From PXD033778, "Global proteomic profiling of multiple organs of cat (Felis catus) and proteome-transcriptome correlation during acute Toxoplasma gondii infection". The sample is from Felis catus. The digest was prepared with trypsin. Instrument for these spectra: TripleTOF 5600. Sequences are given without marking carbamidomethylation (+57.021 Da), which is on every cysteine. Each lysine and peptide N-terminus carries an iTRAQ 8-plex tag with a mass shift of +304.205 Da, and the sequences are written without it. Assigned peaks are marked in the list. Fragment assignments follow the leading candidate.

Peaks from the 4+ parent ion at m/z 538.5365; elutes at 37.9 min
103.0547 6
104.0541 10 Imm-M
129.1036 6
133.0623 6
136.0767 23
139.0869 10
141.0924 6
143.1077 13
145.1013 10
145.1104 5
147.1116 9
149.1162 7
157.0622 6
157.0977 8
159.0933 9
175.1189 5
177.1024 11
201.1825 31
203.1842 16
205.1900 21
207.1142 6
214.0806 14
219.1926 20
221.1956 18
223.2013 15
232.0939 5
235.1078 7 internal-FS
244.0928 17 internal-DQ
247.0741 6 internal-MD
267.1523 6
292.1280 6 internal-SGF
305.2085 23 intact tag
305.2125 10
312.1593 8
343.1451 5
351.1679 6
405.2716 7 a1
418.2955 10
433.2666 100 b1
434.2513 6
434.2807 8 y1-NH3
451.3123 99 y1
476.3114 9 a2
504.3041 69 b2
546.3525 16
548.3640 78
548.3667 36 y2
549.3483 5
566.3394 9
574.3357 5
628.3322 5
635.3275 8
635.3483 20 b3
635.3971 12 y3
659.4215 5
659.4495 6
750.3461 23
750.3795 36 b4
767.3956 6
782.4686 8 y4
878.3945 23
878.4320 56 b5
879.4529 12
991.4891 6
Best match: QAMDQISSGFFSPK
Match probability: 99%
Other possibilities: none
Modified residues: only the fixed ones
Elemental formula: C82[13C]14H151N23[15N]2O28S
Precursor error: -5.7 ppm
Share of listed intensity explained: 49%
Cleavages seen: 9 of 13
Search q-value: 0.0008
Source protein: Alpha-1,4 glucan phosphorylase (PYGL, A0ABI7VWS2)
Residues: 771-784
Taxon: Felis catus
Neutral mass: 2150.117 Da
Order not fixed by the main ion series: I6-F10